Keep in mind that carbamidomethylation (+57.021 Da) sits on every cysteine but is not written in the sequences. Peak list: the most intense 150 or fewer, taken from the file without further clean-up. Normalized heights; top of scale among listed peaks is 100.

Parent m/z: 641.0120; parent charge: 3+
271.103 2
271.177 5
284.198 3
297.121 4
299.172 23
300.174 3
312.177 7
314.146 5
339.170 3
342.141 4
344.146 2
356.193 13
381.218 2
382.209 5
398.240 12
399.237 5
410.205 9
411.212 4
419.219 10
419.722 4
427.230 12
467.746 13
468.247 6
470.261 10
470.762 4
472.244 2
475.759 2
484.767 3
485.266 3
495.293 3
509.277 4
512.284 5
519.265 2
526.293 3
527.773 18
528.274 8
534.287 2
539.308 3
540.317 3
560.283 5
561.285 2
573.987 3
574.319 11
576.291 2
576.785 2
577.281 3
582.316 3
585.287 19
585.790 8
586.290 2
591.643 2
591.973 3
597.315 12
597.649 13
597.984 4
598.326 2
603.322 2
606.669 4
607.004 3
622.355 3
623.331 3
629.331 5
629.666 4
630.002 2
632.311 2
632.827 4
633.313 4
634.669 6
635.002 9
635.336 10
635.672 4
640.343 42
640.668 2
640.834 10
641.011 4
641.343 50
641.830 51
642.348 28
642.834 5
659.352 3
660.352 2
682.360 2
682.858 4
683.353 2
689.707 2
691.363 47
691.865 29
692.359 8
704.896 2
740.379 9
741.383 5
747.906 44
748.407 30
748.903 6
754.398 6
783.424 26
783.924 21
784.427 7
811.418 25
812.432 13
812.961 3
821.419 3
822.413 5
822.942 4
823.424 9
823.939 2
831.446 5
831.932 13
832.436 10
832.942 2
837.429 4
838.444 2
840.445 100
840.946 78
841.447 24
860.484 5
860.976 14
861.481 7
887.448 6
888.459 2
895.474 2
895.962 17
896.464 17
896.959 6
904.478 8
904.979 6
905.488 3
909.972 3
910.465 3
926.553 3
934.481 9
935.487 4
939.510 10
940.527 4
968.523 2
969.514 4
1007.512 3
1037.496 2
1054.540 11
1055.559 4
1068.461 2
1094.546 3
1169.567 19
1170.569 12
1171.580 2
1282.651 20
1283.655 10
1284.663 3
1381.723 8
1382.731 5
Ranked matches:
1. LQNALVIDDKGNTNLHR (confidence 99%)
Modifications: none
Elemental formula: C81H137N27O27
Precursor error: -1.8 ppm
Matched intensity: 61%
Protein's organism: Myxococcus xanthus
Observed mass: 1920.014 Da
Residues the ladder does not order: N12-T13, N14-L15, H16-R17
Interpreted peaks:
mz,ion
284.20,ALV internal
299.17,NAL internal
300.17,NAL internal iso1
312.18,y2
314.15,QNA internal
339.17,b3-NH3
344.15,IDD internal
356.19,b3
398.24,NALV internal
399.24,a4
410.21,b4-NH3
411.21,b4-NH3 iso1
427.23,b4
470.26,y8^2
470.76,y8^2 iso1
472.24,IDDK internal
519.27,y9-NH3^2
527.77,y9^2
528.27,y9^2 iso1
539.31,y4
540.32,b5
585.29,y10^2
585.79,y10^2 iso1
586.29,y10^2 iso2
603.32,y16^3
622.36,b6-NH3
623.33,y5-NH3
632.83,b12-NH3^2
633.31,y11-NH3^2
641.01,parent^3
682.36,y12-H2O^2
682.86,b13-H2O^2
691.36,y12^2
691.87,y12^2 iso1
740.38,b14-NH3^2
747.91,y13^2
748.41,y13^2 iso1
748.90,y13^2 iso2
754.40,y6
783.42,y14^2
783.92,y14^2 iso1
784.43,y14^2 iso2
811.42,y7
831.45,y15-H2O^2
831.93,y15-NH3^2
832.44,y15-NH3^2 iso1
832.94,y15-NH3^2 iso2
840.45,y15^2
840.95,y15^2 iso1
841.45,y15^2 iso2
895.47,y16-H2O^2
895.96,y16-NH3^2
896.46,y16-NH3^2 iso1
896.96,y16-NH3^2 iso2
904.48,y16^2
904.98,y16^2 iso1
905.49,y16^2 iso2
939.51,y8
1054.54,y9
1169.57,y10
1170.57,y10 iso1
1171.58,y10 iso2
1282.65,y11
1283.66,y11 iso1
1284.66,y11 iso2
1381.72,y12
1382.73,y12 iso1

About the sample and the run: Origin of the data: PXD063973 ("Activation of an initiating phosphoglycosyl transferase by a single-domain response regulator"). Sample origin: Myxococcus xanthus DK 1622. Sample details: strain: DK1622 background; material: cells. Cleaved with trypsin. The instrument was Orbitrap Exploris 480, and the fragmentation method was HCD.